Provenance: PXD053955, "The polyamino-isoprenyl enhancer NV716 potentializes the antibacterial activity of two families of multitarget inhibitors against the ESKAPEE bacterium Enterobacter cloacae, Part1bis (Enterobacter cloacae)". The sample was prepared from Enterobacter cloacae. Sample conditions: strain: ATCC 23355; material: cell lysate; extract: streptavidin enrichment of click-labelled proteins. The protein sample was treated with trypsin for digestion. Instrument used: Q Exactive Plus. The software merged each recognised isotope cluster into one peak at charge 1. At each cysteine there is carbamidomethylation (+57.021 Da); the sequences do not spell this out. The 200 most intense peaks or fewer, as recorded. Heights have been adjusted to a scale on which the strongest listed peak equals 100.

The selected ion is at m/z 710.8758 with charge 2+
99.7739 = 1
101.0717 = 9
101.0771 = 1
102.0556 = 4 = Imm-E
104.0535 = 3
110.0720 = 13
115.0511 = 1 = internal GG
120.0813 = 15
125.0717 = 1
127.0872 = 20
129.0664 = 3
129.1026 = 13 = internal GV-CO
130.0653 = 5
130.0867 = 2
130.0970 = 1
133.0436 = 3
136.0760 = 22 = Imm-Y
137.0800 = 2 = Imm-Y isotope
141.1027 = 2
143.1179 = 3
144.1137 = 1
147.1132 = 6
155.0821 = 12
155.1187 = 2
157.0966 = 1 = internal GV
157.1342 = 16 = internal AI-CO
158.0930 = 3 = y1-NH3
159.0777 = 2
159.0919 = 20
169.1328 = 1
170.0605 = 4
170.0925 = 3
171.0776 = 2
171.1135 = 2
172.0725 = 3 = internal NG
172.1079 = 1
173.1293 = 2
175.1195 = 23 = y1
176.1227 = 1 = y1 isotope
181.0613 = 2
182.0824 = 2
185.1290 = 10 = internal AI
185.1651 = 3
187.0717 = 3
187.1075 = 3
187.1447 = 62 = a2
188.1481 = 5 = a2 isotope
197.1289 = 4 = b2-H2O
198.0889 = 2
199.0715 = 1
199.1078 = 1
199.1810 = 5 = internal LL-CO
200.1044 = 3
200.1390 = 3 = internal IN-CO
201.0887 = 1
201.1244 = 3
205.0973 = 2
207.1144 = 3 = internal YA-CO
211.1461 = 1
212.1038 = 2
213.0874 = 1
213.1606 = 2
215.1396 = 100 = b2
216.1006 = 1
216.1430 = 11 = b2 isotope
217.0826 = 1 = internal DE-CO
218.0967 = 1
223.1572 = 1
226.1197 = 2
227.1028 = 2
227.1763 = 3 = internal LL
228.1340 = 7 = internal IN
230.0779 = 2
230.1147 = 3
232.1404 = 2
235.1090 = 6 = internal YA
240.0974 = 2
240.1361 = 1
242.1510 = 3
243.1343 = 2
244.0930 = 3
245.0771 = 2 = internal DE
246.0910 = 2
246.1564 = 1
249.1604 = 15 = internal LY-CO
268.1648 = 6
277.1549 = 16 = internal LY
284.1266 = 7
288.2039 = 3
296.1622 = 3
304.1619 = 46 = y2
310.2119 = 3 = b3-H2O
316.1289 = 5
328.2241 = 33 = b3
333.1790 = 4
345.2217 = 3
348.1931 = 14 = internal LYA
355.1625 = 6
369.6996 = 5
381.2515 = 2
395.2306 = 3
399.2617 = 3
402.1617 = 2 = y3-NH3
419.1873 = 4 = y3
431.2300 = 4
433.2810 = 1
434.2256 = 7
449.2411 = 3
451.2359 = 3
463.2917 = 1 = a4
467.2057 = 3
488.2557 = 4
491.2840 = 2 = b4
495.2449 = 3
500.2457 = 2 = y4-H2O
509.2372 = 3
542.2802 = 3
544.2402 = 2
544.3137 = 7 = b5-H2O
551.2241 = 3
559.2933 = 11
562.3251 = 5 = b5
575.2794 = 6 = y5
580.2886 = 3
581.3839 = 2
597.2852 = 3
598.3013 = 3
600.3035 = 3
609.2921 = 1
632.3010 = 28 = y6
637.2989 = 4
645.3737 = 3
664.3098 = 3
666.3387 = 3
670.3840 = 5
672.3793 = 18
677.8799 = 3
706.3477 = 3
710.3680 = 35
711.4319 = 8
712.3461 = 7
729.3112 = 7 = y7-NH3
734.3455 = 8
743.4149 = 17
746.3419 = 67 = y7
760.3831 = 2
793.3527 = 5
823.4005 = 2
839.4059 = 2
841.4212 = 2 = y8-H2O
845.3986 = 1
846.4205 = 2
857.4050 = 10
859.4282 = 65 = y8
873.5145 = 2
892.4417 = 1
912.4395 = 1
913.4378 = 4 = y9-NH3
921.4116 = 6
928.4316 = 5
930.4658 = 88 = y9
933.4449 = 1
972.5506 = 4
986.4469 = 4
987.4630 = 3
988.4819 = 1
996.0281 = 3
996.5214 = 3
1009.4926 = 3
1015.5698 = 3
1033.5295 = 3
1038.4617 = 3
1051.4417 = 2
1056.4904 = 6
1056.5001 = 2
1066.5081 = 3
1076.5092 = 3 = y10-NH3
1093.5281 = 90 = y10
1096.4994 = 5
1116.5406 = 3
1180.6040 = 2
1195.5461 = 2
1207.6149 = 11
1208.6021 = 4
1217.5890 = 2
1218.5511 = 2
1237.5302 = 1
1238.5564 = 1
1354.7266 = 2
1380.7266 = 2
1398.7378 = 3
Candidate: TLLYAINGGVDER (confidence 99%)
Modified residues: none
Elemental formula: C62H101N17O21
Mass error: +0.9 ppm
Intensity explained: 60%
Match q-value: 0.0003
Protein match: Formate acetyltransferase (pflB, A0A7H8UCN3)
Residues: 446-458
Protein's organism: Enterobacter cloacae
Measured neutral mass: 1419.737 Da